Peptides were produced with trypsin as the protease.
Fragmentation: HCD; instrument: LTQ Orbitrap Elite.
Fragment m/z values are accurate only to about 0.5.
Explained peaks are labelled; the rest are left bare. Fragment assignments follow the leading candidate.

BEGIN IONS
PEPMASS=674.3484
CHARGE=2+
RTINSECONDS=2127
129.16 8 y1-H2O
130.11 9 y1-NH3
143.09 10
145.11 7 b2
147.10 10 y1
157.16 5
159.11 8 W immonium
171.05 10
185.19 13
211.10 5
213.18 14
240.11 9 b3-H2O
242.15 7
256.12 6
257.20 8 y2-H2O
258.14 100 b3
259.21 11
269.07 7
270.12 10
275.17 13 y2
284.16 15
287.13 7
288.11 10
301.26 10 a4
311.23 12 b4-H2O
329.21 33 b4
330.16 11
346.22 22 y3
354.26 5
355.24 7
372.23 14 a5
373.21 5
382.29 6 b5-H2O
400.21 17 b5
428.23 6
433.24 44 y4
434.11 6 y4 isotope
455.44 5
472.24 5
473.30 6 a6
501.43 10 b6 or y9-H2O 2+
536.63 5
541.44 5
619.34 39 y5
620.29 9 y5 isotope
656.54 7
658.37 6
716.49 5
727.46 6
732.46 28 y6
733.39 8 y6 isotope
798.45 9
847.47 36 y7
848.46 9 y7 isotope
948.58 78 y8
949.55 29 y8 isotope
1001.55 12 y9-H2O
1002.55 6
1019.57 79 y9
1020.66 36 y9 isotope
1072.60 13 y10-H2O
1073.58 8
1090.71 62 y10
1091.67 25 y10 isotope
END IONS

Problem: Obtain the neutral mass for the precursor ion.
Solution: In daltons, 1346.682, from (m/z − 1.00728) × 2.

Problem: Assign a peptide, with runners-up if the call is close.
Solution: SGLAATDLWSAQK
ID confidence: high, 99%
Also possible: none in contention

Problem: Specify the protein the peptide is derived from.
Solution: Major tropism determinant N-terminal domain-containing protein (Ccel_1095, B8HZV4, Ruminiclostridium cellulolyticum), residues 154 to 166.

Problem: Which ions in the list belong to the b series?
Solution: b2, b3, b4 and b5.

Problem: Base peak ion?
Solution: The peak at m/z 258.14 is b3: the first 3 residues (SGL), charge 1+.

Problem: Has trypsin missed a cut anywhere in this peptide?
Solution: Zero.